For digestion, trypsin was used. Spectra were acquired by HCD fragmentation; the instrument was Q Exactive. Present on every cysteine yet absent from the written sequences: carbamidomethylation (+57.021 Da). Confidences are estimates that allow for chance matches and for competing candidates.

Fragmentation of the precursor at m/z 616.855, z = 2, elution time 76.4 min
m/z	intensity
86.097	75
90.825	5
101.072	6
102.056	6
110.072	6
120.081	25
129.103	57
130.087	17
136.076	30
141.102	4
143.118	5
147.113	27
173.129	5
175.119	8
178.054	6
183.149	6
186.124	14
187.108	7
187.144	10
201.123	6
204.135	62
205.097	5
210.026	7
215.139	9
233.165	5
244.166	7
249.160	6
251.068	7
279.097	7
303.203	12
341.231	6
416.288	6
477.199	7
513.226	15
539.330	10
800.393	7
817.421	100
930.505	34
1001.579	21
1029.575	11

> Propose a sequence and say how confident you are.
RLAPTYDLVGK
Confidence: near certain

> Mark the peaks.
imm(L/I) = 86.097, y1-H2O = 129.103, y1-NH3 = 130.087, imm(Y) = 136.076, y1 = 147.113, y2-H2O = 186.124, y2-NH3 = 187.108, y2 = 204.135, internal YD = 279.097, y3 = 303.203, b3 = 341.231, y4 = 416.288, internal PTYD = 477.199, b5 = 539.330, b7-NH3 = 800.393, b7 = 817.421, b8 = 930.505, a9 = 1001.579, b9 = 1029.575